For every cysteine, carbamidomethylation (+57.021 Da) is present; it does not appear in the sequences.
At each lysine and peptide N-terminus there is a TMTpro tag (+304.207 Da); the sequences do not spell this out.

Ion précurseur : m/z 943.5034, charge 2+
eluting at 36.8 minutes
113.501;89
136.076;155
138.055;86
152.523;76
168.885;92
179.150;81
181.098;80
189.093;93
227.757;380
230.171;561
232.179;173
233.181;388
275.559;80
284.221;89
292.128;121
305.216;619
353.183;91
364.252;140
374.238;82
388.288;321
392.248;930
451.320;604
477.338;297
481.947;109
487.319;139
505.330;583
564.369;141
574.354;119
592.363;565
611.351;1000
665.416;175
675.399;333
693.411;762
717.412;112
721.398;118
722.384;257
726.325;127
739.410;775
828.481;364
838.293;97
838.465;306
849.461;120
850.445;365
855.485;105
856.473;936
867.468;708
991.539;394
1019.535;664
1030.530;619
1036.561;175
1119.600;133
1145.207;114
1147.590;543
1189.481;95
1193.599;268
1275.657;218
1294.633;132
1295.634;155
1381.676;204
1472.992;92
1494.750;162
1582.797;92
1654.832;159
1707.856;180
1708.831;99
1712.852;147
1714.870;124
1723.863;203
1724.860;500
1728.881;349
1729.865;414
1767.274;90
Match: SLSTYYQQCK, probability 0.99
Mods: only the fixed ones; Share of listed intensity explained: 70%; Bond coverage: 9 of 9; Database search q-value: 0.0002; Protein: Mitogen-activated protein kinase kinase kinase 7 (MAP3K7, O43318); Protein positions: 580-589; Species: Homo sapiens; Precursor neutral mass: 1884.992 Da
What each peak is: 451.320 y1+, 611.351 y2+, 739.410 y3+, 867.468 y4+, 1030.530 y5+, 1193.599 y6+, 1294.633 y7+, 1381.676 y8+, 1494.750 y9+, 392.248 b1+, 505.330 b2+, 592.363 b3+, 693.411 b4+, 856.473 b5+, 1019.535 b6+, 1147.590 b7+, 1275.657 b8+, 721.398 y3-H2O+, 722.384 y3-NH3+, 849.461 y4-H2O+, 850.445 y4-NH3+, 487.319 b2-H2O+, 574.354 b3-H2O+, 675.399 b4-H2O+, 838.465 b5-H2O+, 364.252 a1+, 477.338 a2+, 564.369 a3+, 665.416 a4+, 828.481 a5+, 991.539 a6+, 1119.600 a7+, 292.128 int. YQ, 136.076 immonium Y, 305.216 whole tag, 1295.634 y7+ isotope

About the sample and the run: Species: Homo sapiens. Sample details: material: cells. The sample was digested using trypsin. Fragmentation technique: HCD.